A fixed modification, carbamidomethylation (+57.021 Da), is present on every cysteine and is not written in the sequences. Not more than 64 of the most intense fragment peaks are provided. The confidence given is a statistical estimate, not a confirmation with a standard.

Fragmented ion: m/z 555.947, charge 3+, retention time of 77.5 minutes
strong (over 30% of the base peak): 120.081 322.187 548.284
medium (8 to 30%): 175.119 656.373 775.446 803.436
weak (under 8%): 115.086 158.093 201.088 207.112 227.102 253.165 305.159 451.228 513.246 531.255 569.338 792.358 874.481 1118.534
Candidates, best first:
1. LRGLESFAEDPEFR (99%)
Bond coverage: 8 of 13 | Neutral mass: 1664.819 Da | Residues whose order the peaks leave open: L1-E5, E9-D10
Annotation: imm(F) at 120.08, y4 at 548.28, y2 at 322.19, b6 at 656.37, y1 at 175.12, a7 at 775.45, b7 at 803.44, internal-PE at 227.10, y1-NH3 at 158.09, b8 at 874.48, b5 at 569.34, y2-NH3 at 305.16, b10 at 1118.53, internal-AE at 201.09, y6 at 792.36, b2-NH3 at 253.17, y4-NH3 at 531.26, y3 at 451.23

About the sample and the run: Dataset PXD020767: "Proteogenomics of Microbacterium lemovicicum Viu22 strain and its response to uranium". Organism: Microbacterium sp. LEw-1055. Conditions of this sample: strain: Viu22. The protease used was trypsin. Data acquired on Q Exactive HF.